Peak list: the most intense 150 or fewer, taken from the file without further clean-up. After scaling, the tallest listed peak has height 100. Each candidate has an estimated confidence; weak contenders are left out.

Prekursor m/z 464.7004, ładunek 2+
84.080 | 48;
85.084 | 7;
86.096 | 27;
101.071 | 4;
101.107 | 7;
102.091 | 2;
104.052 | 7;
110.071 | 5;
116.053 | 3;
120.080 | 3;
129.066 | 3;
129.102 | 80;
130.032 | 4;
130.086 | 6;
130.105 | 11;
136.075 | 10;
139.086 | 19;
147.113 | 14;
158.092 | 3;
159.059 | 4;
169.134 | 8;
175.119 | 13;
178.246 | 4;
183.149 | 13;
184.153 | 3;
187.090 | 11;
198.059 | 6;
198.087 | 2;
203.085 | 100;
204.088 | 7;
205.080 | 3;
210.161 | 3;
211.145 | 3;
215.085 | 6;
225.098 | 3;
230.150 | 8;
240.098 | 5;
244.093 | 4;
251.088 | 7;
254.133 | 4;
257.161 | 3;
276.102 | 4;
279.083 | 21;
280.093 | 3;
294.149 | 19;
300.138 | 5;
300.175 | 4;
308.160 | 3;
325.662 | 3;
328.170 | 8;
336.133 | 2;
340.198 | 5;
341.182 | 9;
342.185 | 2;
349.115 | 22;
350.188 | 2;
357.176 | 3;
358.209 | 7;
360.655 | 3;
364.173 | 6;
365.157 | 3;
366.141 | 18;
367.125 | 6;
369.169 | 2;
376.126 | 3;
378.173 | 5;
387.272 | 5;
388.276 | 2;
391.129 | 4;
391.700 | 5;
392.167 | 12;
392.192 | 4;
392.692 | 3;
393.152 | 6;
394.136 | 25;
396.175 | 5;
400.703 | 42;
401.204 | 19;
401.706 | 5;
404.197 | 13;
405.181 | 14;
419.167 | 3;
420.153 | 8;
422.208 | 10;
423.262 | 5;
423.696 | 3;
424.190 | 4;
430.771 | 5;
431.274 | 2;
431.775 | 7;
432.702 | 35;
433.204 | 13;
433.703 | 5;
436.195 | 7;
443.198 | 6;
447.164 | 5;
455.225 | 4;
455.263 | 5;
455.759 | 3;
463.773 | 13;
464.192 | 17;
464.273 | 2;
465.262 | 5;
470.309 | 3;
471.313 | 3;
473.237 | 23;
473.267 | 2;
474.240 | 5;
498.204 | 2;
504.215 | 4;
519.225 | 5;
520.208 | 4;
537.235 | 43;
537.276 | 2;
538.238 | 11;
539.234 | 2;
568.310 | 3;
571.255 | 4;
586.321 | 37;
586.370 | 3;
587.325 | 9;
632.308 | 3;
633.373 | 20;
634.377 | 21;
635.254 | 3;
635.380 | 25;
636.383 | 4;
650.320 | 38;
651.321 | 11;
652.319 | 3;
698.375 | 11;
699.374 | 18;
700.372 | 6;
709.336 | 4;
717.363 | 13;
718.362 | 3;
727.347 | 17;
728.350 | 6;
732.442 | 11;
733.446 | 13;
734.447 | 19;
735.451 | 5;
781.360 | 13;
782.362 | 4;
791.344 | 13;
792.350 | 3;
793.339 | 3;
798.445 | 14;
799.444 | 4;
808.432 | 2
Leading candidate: M(ox)MIDQM(ox)K
Match probability: 0.98
Modified residues: oxidation on M1 and oxidation on M6; Explained intensity: 44%; Bond coverage: 6 of 6; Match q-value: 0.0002; Observed mass: 927.386 Da
Fragment assignments: 84.080 is imm. K-NH3, 85.084 is imm. K-NH3+i, 86.096 is imm. L/I, 101.071 is imm. Q, 101.107 is imm. K, 104.052 is imm. M, 129.102 is y1-H2O, 130.086 is y1-NH3, 130.105 is y1-H2O+i, 147.113 is y1, 215.085 is b2-CH4SO, 230.150 is y2-CH4SO, 251.088 is a2, 279.083 is b2, 294.149 is y2, 325.662 is y5(2+), 328.170 is b3-CH4SO, 357.176 is int(IDQ), 358.209 is y3-CH4SO, 364.173 is a3, 391.129 is int(DQM(ox)), 392.167 is b3, 404.197 is y3-H2O, 405.181 is y3-NH3, 422.208 is y3, 432.702 is parent-CH4SO(2+), 433.204 is parent-CH4SO(2+)+i, 433.703 is parent-CH4SO(2+)+2i, 443.198 is b4-CH4SO, 473.237 is y4-CH4SO, 474.240 is y4-CH4SO+i, 504.215 is int(IDQM(ox)), 519.225 is y4-H2O, 520.208 is y4-NH3, 537.235 is y4, 538.238 is y4+i, 571.255 is b5-CH4SO, 586.321 is y5-CH4SO, 587.325 is y5-CH4SO+i, 632.308 is y5-H2O, 635.254 is b5, 650.320 is y5, 651.321 is y5+i, 652.319 is y5+2i, 717.363 is y6-CH4SO, 718.362 is y6-CH4SO+i, 781.360 is y6, 782.362 is y6+i

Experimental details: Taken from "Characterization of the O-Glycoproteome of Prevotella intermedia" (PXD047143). Sample organism: Prevotella intermedia ATCC 25611 = DSM 20706. Proteolysis: trypsin. Run on Orbitrap Fusion Lumos.